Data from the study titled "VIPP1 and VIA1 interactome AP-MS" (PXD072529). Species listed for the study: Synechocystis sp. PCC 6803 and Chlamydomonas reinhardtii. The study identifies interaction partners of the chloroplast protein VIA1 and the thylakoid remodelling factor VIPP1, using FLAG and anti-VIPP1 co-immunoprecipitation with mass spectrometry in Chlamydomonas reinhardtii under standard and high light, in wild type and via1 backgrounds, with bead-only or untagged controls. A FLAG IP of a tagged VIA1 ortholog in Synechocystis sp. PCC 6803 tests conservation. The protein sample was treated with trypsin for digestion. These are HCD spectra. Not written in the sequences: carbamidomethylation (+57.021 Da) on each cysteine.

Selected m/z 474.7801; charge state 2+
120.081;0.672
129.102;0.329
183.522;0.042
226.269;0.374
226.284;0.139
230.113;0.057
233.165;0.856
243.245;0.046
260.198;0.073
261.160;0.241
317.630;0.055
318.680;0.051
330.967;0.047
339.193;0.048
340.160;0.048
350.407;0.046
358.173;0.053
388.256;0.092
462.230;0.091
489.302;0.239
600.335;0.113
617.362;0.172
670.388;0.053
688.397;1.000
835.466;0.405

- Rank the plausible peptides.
  LFAQTGALK (0.99)

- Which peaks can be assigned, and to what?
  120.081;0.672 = immonium F
129.102;0.329 = y1-18
183.522;0.042 = ?
226.269;0.374 = ?
226.284;0.139 = ?
230.113;0.057 = int(QT)
233.165;0.856 = a2
243.245;0.046 = ?
260.198;0.073 = y2
261.160;0.241 = b2
317.630;0.055 = ?
318.680;0.051 = ?
330.967;0.047 = ?
339.193;0.048 = ?
340.160;0.048 = ?
350.407;0.046 = ?
358.173;0.053 = int(AQTG)
388.256;0.092 = y4
462.230;0.091 = ?
489.302;0.239 = y5
600.335;0.113 = y6-17
617.362;0.172 = y6
670.388;0.053 = y7-18
688.397;1.000 = y7
835.466;0.405 = y8

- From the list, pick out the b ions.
  b2.